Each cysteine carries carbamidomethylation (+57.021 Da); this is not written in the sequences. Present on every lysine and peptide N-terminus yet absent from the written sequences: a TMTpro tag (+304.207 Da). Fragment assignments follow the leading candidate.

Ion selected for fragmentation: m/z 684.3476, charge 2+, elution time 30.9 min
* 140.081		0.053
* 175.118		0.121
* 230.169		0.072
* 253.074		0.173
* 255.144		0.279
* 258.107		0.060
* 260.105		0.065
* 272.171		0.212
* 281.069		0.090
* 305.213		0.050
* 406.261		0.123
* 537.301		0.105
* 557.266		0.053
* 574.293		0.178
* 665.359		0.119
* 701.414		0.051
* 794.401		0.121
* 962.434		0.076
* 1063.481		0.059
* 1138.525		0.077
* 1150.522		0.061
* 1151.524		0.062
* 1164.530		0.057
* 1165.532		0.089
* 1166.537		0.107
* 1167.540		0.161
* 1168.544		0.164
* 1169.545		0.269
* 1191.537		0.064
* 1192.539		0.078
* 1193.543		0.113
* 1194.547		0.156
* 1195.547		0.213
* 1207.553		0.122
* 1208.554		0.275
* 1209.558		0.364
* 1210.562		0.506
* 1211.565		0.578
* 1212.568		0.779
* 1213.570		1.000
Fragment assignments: 175.118 (y1), 255.144 (y2-NH3), 272.171 (y2), 305.213 (intact tag), 406.261 (b1), 537.301 (b2), 557.266 (y5-NH3), 574.293 (y5), 665.359 (b3), 794.401 (b4), 962.434 (y8)
Candidate: TMQENSTPR
Probability: 99%
Chemical formula: C49[13C]7H95N15[15N]2O20S
Theoretical neutral mass: 1366.6836 Da
Error: -2.1 ppm
Bonds covered: 6 of 8
Source protein: Complement C1s subcomponent (C1S, P09871)
Location: 678-686

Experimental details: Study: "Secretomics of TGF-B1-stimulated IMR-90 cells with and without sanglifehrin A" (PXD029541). The origin of the sample is Homo sapiens. Sample details: strain: IMR-90; material: lung fibroblast culture supernatant (secretome); method: TMT multiplexed, Orbitrap Fusion Lumos; extract: tryptic peptides. Digestion of the proteins employed trypsin.